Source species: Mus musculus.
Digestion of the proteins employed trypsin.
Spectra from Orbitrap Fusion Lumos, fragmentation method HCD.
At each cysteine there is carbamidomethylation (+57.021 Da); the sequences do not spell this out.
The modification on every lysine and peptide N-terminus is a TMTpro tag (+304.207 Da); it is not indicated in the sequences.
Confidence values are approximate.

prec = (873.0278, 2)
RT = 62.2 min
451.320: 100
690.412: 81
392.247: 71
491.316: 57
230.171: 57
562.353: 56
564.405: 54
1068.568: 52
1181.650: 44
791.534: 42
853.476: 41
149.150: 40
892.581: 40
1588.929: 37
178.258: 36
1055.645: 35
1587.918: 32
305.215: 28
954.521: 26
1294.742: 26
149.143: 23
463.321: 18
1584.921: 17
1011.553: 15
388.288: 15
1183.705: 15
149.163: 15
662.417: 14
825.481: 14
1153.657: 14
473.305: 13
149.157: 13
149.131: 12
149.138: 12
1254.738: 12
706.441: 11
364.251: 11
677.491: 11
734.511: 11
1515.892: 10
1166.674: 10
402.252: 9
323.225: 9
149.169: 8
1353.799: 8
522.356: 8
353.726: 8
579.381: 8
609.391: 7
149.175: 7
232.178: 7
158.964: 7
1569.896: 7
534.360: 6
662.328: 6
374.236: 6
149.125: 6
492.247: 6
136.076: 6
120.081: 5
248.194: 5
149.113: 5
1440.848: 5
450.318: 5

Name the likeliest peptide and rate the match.
SVAQYTGGIIK 99%

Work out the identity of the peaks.
y1: 451.320
y2: 564.405
y3: 677.491
y4: 734.511
y5: 791.534
y6: 892.581
y7: 1055.645
y8: 1183.705
y9: 1254.738
y10: 1353.799
b1: 392.247
b2: 491.316
b3: 562.353
b4: 690.412
b5: 853.476
b6: 954.521
b7: 1011.553
b8: 1068.568
b9: 1181.650
b10: 1294.742
y8-NH3: 1166.674
b2-H2O: 473.305
a1: 364.251
a2: 463.321
a3: 534.360
a4: 662.417
a5: 825.481
a9: 1153.657
Y immonium: 136.076
intact tag: 305.215

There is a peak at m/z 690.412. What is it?
The peak at m/z 690.412 is the ion b4, which here means the first 4 residues (SVAQ), charge 1+.

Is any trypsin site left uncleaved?
No missed cleavages.

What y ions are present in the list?
y1, y2, y3, y4, y5, y6, y7, y8, y9 and y10.

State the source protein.
Mitochondrial-processing peptidase subunit alpha (Pmpca, Q9DC61), residues 288 to 298.